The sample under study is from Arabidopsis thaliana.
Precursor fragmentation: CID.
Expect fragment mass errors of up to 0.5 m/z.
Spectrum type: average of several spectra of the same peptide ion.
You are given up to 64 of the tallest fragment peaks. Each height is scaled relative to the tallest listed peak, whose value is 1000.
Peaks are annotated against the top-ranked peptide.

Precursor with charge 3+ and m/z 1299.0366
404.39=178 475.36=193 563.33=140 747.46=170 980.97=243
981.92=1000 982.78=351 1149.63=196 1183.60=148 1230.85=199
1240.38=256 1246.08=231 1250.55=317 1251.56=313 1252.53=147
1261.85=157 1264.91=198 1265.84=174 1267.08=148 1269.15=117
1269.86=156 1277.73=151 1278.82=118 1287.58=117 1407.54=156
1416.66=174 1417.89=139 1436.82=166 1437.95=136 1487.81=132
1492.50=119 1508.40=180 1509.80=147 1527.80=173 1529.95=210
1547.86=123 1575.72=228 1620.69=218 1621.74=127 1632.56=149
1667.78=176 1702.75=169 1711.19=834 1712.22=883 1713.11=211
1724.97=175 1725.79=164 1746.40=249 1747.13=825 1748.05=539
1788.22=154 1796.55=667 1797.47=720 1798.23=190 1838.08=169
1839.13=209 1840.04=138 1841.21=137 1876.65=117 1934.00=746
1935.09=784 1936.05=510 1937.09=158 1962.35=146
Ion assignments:
  563.33 y4
  747.46 y6 +LA
  1149.63 y9 +C[Carbamidomethyl]LE
  1250.55 y10 +T
  1436.82 y12 +SV
  1934.00 y17
  1183.60 y18++ +K[iTRAQ8plex]
  1240.38 y19++ +L
  1711.19 y29++
  1746.40 y30++ +A
  404.39 b1 +[iTRAQ8plex]-V
  475.36 b2 +A
  1529.95 b13
  1962.35 b14 +K[iTRAQ8plex]
  981.92 b14++
  1264.91 b20-H2O++
  1251.56 y10 M+1
  1437.95 y12 M+1
  1935.09 y17 M+1
Proposed sequence: [iTRAQ8plex]-VAPSLAAGC[Carbamidomethyl]TAILK[iTRAQ8plex]PSELASVTC[Carbamidomethyl]LELADIC[Carbamidomethyl]R (probable)
Intensity explained: 37%
Protein: Aminoaldehyde dehydrogenase ALDH10A8, chloroplastic (ALDH10A8, Q9S795)
Protein positions: 172-202
Residues whose order the peaks leave open: P3-I12, P15-A19, S20-V21, C23-E25, L26-A27, D28-R31